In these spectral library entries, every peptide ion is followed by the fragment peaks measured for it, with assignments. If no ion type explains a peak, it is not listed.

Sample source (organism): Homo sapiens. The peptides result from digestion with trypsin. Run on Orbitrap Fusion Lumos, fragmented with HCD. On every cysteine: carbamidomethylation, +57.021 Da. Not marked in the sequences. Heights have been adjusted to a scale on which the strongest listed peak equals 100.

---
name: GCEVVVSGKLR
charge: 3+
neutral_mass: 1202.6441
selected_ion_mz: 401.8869
peak_list:
  158.092: 9  # y1-NH3
  175.119: 90  # y1
  190.064: 19  # a2
  218.058: 24  # b2
  272.171: 8  # y5-NH3++
  280.678: 8  # y5++
  288.201: 10  # y2
  310.174: 8  # EVV-H2O internal
  328.186: 15  # EVV internal
  330.213: 15  # y6++
  379.749: 18  # y7++
  473.319: 19  # y4
  484.797: 12  # y9-H2O++
  543.329: 9  # y5-NH3
  560.350: 100  # y5
  659.417: 67  # y6
  758.488: 44  # y7
Probability: 99%